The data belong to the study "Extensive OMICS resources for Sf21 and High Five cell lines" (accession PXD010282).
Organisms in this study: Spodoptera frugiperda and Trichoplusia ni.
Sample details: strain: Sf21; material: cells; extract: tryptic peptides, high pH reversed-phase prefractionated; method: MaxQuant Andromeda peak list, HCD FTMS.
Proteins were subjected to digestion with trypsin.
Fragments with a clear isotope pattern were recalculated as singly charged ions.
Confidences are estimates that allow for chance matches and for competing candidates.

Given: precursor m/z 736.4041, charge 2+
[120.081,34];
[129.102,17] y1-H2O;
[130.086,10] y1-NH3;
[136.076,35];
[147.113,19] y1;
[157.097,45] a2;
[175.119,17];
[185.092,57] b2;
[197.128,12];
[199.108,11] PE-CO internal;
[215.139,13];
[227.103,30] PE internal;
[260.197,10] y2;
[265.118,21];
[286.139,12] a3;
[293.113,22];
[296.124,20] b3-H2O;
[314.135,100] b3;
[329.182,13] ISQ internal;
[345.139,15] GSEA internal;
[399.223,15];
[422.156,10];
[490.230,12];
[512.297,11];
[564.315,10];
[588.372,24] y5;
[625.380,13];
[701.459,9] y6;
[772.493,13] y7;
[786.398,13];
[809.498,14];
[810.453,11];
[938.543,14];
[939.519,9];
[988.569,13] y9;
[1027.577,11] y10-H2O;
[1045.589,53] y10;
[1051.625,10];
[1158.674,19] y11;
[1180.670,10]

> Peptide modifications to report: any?
No, there is none to report.

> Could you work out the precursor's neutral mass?
(m/z − 1.00728) × 2 = 1470.794 Da.

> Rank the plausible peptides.
SPEIGSEAISQLLK [near certain]

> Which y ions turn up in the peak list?
y1, y2, y5, y6, y7, y9, y10 and y11.

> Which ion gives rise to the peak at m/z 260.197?
The identity of the m/z 260.197 peak is y2: the last 2 residues (LK), charge 1+.

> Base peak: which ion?
The m/z 314.135 peak is b3, meaning the first 3 residues (SPE), charge 1+.

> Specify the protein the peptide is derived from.
Elongation factor Tu (LOC118266754, A0A2H1X2I4, Spodoptera frugiperda), residues 229 to 242.